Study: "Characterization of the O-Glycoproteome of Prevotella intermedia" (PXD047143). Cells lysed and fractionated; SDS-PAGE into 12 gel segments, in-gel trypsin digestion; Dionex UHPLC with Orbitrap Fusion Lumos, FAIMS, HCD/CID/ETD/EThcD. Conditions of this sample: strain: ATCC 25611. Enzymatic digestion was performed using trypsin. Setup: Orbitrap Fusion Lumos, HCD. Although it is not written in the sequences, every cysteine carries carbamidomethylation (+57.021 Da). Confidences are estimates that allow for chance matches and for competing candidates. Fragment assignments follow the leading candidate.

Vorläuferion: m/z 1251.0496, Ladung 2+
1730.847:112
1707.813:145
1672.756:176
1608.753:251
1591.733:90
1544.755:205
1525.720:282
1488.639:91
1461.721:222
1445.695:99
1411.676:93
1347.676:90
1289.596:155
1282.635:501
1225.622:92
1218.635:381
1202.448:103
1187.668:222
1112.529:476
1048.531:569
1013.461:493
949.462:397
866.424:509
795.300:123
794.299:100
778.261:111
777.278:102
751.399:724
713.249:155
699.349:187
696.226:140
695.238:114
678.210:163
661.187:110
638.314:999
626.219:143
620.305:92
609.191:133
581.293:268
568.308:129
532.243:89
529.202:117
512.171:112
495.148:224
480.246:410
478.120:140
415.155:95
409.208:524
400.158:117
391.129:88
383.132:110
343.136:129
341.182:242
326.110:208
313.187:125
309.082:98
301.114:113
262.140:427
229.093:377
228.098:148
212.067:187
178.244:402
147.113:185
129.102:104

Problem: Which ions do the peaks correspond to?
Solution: y1+ = 147.113; y2+ = 262.140; y3+ = 409.208; y4+ = 480.246; y5+ = 581.293; y6+ = 638.314; y7+ = 751.399; y8+ = 866.424; y9+ = 1013.461; y10+ = 1112.529; y11+ = 1225.622; y12+ = 1282.635; y13+ = 1411.676; y14+ = 1525.720; y15+ = 1672.756; b2+ = 229.093; b3+ = 343.136; b4+ = 400.158; b5+ = 529.202; b14+ = 1488.639; y1-H2O+ = 129.102; y6-H2O+ = 620.305; y9-CH4SO+ = 949.462; y10-CH4SO+ = 1048.531; y12-CH4SO+ = 1218.635; y13-CH4SO+ = 1347.676; y14-CH4SO+ = 1461.721; y15-CH4SO+ = 1608.753; b2-NH3+ = 212.067; b3-NH3+ = 326.110; b4-NH3+ = 383.132; b5-NH3+ = 512.171; b6-NH3+ = 626.219; b7-NH3+ = 713.249; b11-NH3+ = 1202.448; internal NGE = 301.114; internal M(ox)NE = 391.129; internal NNGE = 415.155

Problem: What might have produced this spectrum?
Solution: NNNGENSVM(ox)NEGIVM(ox)DLGTAFDK
Confidence in the match: secure
Other candidates: n/a

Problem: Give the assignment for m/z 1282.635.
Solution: Identity of m/z 1282.635: y12+ - the last 12 residues (GIVMDLGTAFDK), charge 1+.

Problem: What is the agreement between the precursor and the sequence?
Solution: Computed m/z 1251.0496, giving 0.0 ppm error.

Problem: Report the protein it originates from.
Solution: TerD domain-containing protein (CUB97_09265, A0A2M8MAZ9), residues 161 to 183.

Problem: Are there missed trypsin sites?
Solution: It has none.